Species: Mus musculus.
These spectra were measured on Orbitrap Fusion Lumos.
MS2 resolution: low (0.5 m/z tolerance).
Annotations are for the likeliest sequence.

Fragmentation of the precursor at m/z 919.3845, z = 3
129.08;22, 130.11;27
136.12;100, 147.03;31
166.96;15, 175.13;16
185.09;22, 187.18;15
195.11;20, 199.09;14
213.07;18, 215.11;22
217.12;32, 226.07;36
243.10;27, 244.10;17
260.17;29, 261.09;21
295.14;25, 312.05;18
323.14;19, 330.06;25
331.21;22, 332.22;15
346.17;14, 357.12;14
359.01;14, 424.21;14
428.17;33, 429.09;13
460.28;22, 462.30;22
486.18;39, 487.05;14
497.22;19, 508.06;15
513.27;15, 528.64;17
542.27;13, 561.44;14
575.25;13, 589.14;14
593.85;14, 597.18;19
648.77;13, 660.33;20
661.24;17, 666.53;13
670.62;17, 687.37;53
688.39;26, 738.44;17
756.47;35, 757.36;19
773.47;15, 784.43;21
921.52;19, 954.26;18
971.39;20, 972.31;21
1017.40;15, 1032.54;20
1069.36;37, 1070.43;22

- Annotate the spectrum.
  147.03 y1, 260.17 y2, 331.21 y3, 462.30 y4, 687.37 y6, 428.17 y7++, 1017.40 y8, 243.10 b2, 357.12 b3, 486.18 b4, 954.26 b8, 1069.36 b9, 129.08 y1-H2O, 130.11 y1-NH3, 756.47 y7-H3PO4, 1032.54 y9-H3PO4, 971.39 b9-H3PO4, 215.11 a2, 136.12 Imm-Y, 487.05 b4 isotope, 688.39 y6 isotope, 757.36 y7-H3PO4 isotope, 1070.43 b9 isotope

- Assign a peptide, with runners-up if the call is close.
  #1 LENEGS(+79.97)DEDIETDVLYS(+79.97)PQMALK	high
#2 LENEGSDEDIET(+79.97)DVLYS(+79.97)PQMALK	very low
The doubt is over which residue is modified.

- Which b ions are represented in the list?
  b2, b3, b4, b8 and b9.

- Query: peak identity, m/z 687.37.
  The ion y6 accounts for m/z 687.37: the last 6 residues (PQMALK), charge 1+.